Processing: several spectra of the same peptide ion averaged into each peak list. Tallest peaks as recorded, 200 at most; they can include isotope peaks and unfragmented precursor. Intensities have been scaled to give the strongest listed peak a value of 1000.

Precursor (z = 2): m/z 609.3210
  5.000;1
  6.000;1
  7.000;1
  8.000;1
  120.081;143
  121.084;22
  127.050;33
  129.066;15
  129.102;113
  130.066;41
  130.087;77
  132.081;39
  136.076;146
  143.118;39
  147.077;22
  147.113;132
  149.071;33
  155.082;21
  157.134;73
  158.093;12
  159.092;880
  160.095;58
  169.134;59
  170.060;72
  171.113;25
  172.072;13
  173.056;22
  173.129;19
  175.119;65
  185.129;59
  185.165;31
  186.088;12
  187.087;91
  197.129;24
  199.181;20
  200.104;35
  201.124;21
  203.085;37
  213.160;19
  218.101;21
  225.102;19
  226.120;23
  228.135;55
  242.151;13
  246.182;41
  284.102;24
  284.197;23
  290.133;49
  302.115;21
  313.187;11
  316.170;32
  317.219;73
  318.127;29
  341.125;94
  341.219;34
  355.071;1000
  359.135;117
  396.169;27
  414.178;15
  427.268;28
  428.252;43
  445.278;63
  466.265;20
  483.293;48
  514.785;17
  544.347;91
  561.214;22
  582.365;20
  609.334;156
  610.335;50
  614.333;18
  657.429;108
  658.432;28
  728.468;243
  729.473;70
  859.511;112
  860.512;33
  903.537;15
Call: GDWMALVQAVK - high, 99%
Modifications: none | Theoretical neutral mass: 1216.6274 Da | Intensity explained: 56% | Order not shown by the fragments: G1-D2
Fragment ions: 147.113 y1; 246.182 y2; 317.219 y3; 445.278 y4; 544.347 y5; 657.429 y6; 728.468 y7; 859.511 y8; 173.056 b2; 359.135 b3; 561.214 b5; 129.102 y1-H2O; 130.087 y1-NH3; 427.268 y4-H2O; 428.252 y4-NH3; 514.785 y9-NH3²⁺; 341.125 b3-H2O; 143.118 internal AV-CO; 157.134 internal AL-CO; 171.113 internal AV; 185.129 internal AL; 185.165 internal LV-CO; 200.104 internal QA; 203.085 internal MA; 213.160 internal LV; 228.135 internal VQ; 284.197 internal ALV; 290.133 internal WM-CO; 302.115 internal DW; 316.170 internal MAL; 318.127 internal WM; 341.219 internal LVQ; 159.092 Imm-W; 160.095 Imm-W 13C; 658.432 y6 13C; 729.473 y7 13C; 860.512 y8 13C

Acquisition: The sample analysed here came from Escherichia coli. Fragment ions were generated by HCD.